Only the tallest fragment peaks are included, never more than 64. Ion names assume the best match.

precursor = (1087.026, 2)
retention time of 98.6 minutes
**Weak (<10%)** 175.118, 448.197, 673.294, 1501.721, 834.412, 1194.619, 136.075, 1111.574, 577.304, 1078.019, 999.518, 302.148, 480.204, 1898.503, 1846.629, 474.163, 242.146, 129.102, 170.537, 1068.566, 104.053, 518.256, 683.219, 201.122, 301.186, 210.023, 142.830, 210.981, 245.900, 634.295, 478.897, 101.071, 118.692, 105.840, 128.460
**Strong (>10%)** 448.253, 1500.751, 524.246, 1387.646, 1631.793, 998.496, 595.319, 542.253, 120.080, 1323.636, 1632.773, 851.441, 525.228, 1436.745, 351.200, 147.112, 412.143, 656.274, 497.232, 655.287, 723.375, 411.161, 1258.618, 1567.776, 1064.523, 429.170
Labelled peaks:
- 147.112: y1+
- 351.200: y3+
- 448.253: y4+
- 595.319: y5+
- 723.375: y6+
- 851.441: y7+
- 998.496: y8+
- 1111.574: y9+
- 1258.618: y10+
- 1387.646: y11+
- 1500.751: y12+
- 1631.793: y13+
- 429.170: b4+
- 542.253: b5+
- 673.294: b6+
- 129.102: y1-H2O+
- 834.412: y7-NH3+
- 1194.619: y10-CH4SO+
- 1436.745: y12-CH4SO+
- 411.161: b4-H2O+
- 412.143: b4-NH3+
- 524.246: b5-H2O+
- 525.228: b5-NH3+
- 655.287: b6-H2O+
- 656.274: b6-NH3+
- 1078.019: prec-H2O++
- 302.148: int FPG
- 101.071: imm Q
- 104.053: imm M
- 120.080: imm F
Proposed peptide: EANNLMIEM[Oxidation]LFQQFPGFK (99%)
PTMs: oxidation on M9; Backbone bonds with an ion: 13 of 17; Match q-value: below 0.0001; Protein's organism: Marchantia polymorpha

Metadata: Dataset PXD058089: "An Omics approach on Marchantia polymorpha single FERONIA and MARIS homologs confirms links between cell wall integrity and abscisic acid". The sample comes from Marchantia polymorpha. Experimental condition: run type: fraction series; material: thallus with rhizoids; pooled conditions: Tak-1, Tak-2, Mpfer-1, Mpmri-1; extract: strong cation exchange fractionation; fraction: SCX fraction 8. Protease used: trypsin. The instrument in this experiment was Q Exactive Plus; ions were fragmented by HCD.